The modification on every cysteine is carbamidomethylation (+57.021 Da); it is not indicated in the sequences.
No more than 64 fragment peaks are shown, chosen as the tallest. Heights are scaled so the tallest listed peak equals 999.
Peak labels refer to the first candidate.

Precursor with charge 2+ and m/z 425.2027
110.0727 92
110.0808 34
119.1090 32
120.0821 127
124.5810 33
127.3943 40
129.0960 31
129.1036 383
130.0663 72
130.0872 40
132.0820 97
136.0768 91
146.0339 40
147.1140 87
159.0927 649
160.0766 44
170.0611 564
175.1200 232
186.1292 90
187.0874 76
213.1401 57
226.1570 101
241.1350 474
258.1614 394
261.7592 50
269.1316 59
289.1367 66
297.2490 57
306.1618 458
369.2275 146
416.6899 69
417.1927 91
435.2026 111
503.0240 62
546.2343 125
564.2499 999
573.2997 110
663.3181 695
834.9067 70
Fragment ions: 564.25 is y4, 663.32 is y5, 159.09 is imm. W, 306.16 is y2, 258.16 is a2, 175.12 is y1, 546.23 is y4-H2O, 435.20 is y3, 417.19 is y3-H2O, 416.69 is prec-NH3++, 289.14 is y2-NH3
Top hit: WVEEMR
Reliability: 99%
Runners-up: none close
Monoisotopic mass: 848.3851 Da
Explained intensity: 55%
Backbone bonds with an ion: 5 of 5
Neutral mass: 848.391 Da
Residues whose order the peaks leave open: none

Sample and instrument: Sample origin: Homo sapiens. Digest: trypsin. Fragmentation mode: HCD.